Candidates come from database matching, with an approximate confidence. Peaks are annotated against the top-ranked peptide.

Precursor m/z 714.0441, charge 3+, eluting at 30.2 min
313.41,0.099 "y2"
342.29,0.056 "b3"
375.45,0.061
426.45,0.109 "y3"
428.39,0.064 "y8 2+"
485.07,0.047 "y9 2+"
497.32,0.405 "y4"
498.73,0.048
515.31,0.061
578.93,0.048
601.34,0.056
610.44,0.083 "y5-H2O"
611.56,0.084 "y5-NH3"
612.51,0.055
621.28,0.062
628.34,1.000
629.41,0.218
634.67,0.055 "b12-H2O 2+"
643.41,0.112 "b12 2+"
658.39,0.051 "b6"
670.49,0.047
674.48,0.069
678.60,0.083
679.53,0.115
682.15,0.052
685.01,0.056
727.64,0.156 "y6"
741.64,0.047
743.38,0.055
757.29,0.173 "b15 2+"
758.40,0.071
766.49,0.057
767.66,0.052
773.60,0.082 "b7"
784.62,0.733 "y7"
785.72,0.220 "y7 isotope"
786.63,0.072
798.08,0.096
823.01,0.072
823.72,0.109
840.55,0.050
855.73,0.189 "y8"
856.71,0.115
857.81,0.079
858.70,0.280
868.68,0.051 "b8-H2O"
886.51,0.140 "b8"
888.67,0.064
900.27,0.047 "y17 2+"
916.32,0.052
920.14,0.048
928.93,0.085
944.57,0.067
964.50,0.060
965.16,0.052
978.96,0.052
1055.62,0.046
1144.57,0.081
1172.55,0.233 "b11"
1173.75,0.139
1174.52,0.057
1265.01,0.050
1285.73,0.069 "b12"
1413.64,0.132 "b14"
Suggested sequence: VIESTQDLGNDLAGVMALQR(+10) (confidence 0.99)
Monoisotopic mass: 2139.0869 Da; Matched intensity: 46%; Cleavages seen: 12 of 19; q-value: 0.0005; Order not shown by the fragments: V1-E3, S4-Q6, G9-D11, Q19-R20

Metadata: Sample species: Mus musculus. The sample: material: embryonic stem cells; silac mix: empty vector IP (light) vs Tet1 FLAG IP (heavy). Proteins were subjected to digestion with trypsin. Precursors were fragmented using CID; instrument: LTQ Orbitrap Velos. Fragments were measured at unit resolution, so match them within 0.5 m/z.